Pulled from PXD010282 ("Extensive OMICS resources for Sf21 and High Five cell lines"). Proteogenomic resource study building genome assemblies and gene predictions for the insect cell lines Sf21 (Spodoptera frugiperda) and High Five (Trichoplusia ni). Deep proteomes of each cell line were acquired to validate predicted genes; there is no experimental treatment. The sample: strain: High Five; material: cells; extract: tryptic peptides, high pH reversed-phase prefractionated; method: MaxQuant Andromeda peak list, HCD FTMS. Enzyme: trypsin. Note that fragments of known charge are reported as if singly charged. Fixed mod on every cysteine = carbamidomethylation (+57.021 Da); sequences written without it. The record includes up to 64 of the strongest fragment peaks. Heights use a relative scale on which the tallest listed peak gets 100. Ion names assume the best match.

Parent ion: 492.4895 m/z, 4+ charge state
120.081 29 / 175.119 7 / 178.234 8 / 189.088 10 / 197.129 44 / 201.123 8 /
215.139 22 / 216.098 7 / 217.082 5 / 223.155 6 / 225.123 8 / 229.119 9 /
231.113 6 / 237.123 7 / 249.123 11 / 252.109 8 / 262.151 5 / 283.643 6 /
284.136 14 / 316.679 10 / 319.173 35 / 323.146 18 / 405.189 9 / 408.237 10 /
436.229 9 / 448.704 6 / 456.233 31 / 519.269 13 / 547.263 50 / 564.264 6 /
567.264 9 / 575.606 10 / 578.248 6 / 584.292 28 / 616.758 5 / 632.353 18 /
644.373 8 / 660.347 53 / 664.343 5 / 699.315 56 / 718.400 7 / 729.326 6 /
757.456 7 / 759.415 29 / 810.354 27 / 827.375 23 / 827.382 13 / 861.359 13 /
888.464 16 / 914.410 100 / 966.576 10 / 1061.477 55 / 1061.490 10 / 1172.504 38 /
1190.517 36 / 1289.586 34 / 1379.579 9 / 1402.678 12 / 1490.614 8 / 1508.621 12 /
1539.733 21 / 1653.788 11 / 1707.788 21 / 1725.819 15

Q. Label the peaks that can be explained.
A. 175.119 (y1 +R), 262.151 (y2 +S), 319.173 (y3 +G), 456.233 (y4 +H), 584.292 (y5 +Q), 699.315 (y6 +D), 827.375 (y7 +Q), 914.410 (y8 +S), 1061.477 (y9 +F), 1190.517 (y10 +E), 1289.586 (y11 +V), 1402.678 (y12 +I), 1539.733 (y13 +H), 1653.788 (y14 +N), 827.382 (y14++), 575.606 (y15+++ +A), 567.264 (y5-NH3), 283.643 (y5-H2O++), 284.136 (y5-NH3++), 810.354 (y7-NH3), 405.189 (y7-H2O++), 448.704 (y8-H2O++), 1172.504 (y10-H2O), 1707.788 (y15-NH3), 225.123 (b2-H2O), 547.263 (b5-H2O), 660.347 (b6-H2O), 759.415 (b7-H2O), 888.464 (b8-H2O), 215.139 (a2), 201.123 (int. VE-CO), 216.098 (int. SQ), 229.119 (int. VE), 252.109 (int. NH), 323.146 (int. ANH), 436.229 (int. LANH), 120.081 (imm F)

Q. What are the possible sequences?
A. ELANHIVEFSQDQHGSR
Match probability: 0.99
Also possible: none close

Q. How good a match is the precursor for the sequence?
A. The calculated m/z equals 492.4896; accordingly, the error equals -0.2 ppm.

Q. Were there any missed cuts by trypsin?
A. None were missed.

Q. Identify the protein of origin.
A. Maternal protein pumilio isoform X1 (LOC118262738, A0A9R0EFC1, Spodoptera frugiperda), residues 900 to 916; the same sequence is also encoded elsewhere (other genes: 2).